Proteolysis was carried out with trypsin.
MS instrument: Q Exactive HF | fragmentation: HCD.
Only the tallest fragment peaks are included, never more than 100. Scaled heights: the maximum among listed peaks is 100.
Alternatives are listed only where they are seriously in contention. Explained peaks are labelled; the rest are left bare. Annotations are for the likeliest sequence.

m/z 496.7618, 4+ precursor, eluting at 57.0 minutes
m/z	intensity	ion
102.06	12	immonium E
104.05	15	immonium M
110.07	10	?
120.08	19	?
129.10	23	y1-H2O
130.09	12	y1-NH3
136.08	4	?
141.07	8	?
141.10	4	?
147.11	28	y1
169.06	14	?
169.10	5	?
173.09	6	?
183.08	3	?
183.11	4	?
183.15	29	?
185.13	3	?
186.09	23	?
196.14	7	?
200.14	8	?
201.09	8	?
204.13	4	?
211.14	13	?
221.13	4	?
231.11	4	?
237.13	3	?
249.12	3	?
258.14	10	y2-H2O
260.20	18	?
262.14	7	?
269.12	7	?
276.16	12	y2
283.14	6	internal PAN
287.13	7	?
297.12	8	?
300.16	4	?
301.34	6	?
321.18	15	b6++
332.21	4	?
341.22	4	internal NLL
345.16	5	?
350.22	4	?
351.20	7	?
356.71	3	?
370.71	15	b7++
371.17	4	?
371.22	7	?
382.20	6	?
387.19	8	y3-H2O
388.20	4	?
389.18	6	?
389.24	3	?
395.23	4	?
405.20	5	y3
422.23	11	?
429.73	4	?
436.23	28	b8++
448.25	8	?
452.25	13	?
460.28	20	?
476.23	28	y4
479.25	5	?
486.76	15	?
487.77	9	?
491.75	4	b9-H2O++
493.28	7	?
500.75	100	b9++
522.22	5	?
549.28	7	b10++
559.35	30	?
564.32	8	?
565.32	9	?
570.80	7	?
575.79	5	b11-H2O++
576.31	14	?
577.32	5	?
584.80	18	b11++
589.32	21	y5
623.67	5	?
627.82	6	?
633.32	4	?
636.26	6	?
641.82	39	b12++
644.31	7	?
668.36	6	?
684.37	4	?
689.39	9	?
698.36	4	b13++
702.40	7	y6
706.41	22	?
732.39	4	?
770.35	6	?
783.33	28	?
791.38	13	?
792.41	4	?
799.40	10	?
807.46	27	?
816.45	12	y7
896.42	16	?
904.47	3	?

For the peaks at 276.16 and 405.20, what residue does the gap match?
The distance between the peaks is 129.04, which fits the residue mass of glutamate (E), 129.04.

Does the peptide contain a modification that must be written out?
No reportable modification.

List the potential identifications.
  RRAAGEVMEPANLLAEEK 0.99
Further peaks fit a co-eluting peptide: ANTFVAELK (2+), giving b2 186.09, y2 260.20, b3 287.13, y3 389.24, y4 460.28, y5 559.35, y6 706.41, y7 807.46